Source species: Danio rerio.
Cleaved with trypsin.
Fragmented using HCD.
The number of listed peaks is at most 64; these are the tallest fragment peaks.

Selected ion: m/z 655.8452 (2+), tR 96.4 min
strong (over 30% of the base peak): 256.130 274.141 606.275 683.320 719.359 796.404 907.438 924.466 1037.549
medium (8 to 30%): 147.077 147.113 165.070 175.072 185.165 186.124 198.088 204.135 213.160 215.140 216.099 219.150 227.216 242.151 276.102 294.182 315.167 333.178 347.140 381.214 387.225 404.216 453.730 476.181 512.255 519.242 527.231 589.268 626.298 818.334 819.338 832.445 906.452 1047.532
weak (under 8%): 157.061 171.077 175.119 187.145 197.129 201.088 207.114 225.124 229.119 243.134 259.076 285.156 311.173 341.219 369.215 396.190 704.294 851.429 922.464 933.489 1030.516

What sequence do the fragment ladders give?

The precursor at m/z 655.8452 with charge 2+ has a neutral mass of 1309.676 Da.

The y-ion series, read from the C-terminus, with a start of 19.018 (water plus a proton):
y1 147.113: +128.095 = K
y2 294.182: +147.069 = F
y3 381.214: +87.032 = S
y4 512.255: +131.041 = M
y5 626.298: +114.043 = N
y6 683.320: +57.022 = G
y7 796.404: +113.084 = L/I
y8 924.466: +128.062 = Q
y9 1037.549: +113.083 = L/I
Remaining mass between the last y ion and MH+: 273.13 = a gap of unknown composition

Take a proton (1.007) as the start and read the b series from the N-terminus:
b2 175.072: +174.065 = a gap consistent with A + C, or S + S
b3 274.141: +99.069 = V
b4 387.225: +113.084 = L/I

These steps get as far as [174.065]VLQLGNMSFK, leaving the gaps open. L is written for L/I.

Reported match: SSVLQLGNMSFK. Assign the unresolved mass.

SS weighs 174.064, for the gap of 174.065.
The whole peptide comes to 1309.670 Da, against 1309.676 measured.

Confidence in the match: 0.99
What each peak is: 147.077: a2, 147.113: y1, 157.061: b2-H2O, 175.072: b2, 185.165: internal VL-CO, 213.160: internal VL, 242.151: internal LQ, 256.130: b3-H2O, 274.141: b3, 285.156: internal LGN, 294.182: y2, 341.219: internal VLQ, 369.215: b4-H2O, 381.214: y3, 387.225: b4, 453.730: y8-H2O++, 512.255: y4, 626.298: y5, 683.320: y6, 796.404: y7, 906.452: y8-H2O, 907.438: y8-NH3, 924.466: y8, 1037.549: y9